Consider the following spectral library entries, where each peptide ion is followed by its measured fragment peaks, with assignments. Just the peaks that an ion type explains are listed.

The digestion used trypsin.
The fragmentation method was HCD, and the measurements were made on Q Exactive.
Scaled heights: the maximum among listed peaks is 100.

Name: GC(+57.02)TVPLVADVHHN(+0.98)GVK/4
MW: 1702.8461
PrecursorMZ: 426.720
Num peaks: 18
129.1025 100 y1-H2O
130.0865 45 y1-NH3
147.1129 82 y1
246.1812 28 y2
301.0959 18 b3-H2O
303.2034 25 y3
319.1088 15 b3
396.2114 29 y7++
400.1649 29 b4-H2O
418.1774 19 b4
453.7253 21 y8++
489.2444 55 y9++
515.2289 15 b5
538.7776 52 y10++
555.2888 34 y5
595.3173 14 y11++
628.3136 14 b6
692.3448 16 y6
Match confidence: good

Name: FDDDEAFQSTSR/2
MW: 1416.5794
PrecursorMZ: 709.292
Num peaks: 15
101.0714 28 imm Q
120.0811 100 imm F
175.1193 75 y1
235.1077 23 a2
263.1056 27 b2
378.1304 21 b3
450.2292 32 y4
578.2797 34 y5
725.3575 70 y6
796.3939 63 y7
925.4489 26 y8
1040.4584 22 y9
1138.4818 36 y10-NH3
1155.4904 43 y10
1253.5038 19 y11-NH3
Match confidence: good

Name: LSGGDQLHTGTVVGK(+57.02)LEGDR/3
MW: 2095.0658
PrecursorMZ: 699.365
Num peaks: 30
173.1287 41 a2
175.1192 39 y1
201.1236 40 b2
347.1661 20 y3
416.2216 16 y7++
465.7521 14 y8++
476.2091 17 y4
589.2952 31 y5
632.6604 27 y18+++
644.8461 11 y12++
661.6674 43 y19+++
693.3519 11 prec-H2O+++
704.3629 13 y13-H2O++
713.3748 38 y13++
769.9179 10 y14++
770.4175 12 y14++ iso1
774.4123 12 y6
831.4327 59 y7
833.9382 19 y15++
891.4552 10 y16++
919.9693 14 y17++
930.4980 29 y8
939.4793 11 y18-H2O++
939.9808 14 y18-NH3++
948.4794 82 y18++
982.9946 20 y19-H2O++
991.9973 100 y19++
1187.6436 12 y11
1288.6935 13 y12
1425.7377 9 y13
Match confidence: good